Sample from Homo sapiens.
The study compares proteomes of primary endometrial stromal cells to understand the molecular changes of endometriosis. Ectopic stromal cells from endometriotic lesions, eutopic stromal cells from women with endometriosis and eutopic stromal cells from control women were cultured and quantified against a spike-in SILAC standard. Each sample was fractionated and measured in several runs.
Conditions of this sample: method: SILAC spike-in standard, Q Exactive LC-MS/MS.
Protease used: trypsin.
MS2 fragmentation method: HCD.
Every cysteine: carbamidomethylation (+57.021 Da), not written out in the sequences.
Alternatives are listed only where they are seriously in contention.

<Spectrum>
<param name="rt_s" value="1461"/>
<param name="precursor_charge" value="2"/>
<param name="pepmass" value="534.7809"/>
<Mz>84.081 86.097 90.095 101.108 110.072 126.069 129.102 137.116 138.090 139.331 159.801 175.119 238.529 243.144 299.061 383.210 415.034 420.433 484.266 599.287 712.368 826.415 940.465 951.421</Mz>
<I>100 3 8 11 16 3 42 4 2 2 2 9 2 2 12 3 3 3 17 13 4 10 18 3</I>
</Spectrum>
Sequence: KNNIDTHAR, probability 0.99
PTMs: none; Formula: C43H73N17O15; Monoisotopic mass: 1067.5472 Da; Explained intensity: 70%; Cleavages seen: 7 of 8; Protein's organism: Homo sapiens
Peak annotations: 84.081 is immonium K-NH3, 86.097 is immonium L/I, 101.108 is a1, 110.072 is immonium H, 175.119 is y1, 243.144 is b2, 383.210 is y3, 484.266 is y4, 599.287 is y5, 712.368 is y6, 826.415 is y7, 940.465 is y8